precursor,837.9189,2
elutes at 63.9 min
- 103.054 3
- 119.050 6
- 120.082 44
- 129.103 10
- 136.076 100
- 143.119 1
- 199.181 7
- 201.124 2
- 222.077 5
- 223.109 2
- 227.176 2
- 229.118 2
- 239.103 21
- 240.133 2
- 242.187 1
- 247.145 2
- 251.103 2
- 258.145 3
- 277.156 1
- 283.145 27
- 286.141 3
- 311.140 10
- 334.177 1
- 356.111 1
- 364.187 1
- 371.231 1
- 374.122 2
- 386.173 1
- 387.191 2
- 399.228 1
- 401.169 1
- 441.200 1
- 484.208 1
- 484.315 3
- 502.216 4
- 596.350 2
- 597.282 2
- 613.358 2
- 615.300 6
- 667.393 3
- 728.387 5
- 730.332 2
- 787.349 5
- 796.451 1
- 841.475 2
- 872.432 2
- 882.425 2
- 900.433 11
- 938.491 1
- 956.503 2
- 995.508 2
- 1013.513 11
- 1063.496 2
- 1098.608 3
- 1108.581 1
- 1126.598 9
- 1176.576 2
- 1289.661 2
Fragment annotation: 239.103 -> y_2 | 386.173 -> y_3 | 227.176 -> b_2 | 484.315 -> b_4 | 613.358 -> b_5 | 728.387 -> b_6 | 841.475 -> b_7 | 956.503 -> b_8 | 1013.513 -> b_9 | 1126.598 -> b_10 | 1289.661 -> b_11 | 938.491 -> b_8-H2O | 995.508 -> b_9-H2O | 1108.581 -> b_10-H2O | 199.181 -> a_2 | 1098.608 -> a_10 | 201.124 -> internal DI-CO | 229.118 -> internal DI | 242.187 -> internal IK | 258.145 -> internal KE | 277.156 -> internal IY | 283.145 -> internal YF-CO | 286.141 -> internal IDG | 311.140 -> internal YF | 334.177 -> internal GIY | 356.111 -> internal EED-H2O | 371.231 -> internal IKE | 374.122 -> internal EED | 387.191 -> internal KEE | 399.228 -> internal IDGI | 401.169 -> internal DIDG | 502.216 -> internal KEED | 120.082 -> imm. F | 136.076 -> imm. Y
Matches: {"IIKEEDIDGIYFYG": "99%"}
PTMs: none; Molecular formula: C79H115N15O25; Calculated monoisotopic mass: 1673.8189 Da; Share of listed intensity explained: 79%; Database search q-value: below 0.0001; Protein: Putative Se/S carrier protein-like domain-containing protein (TPHV1_150045, A0A0B7GRT9); Location: 57-70

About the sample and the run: Conditions of this sample: material: cell pellet. Proteins were subjected to digestion with trypsin. MS instrument: Q Exactive.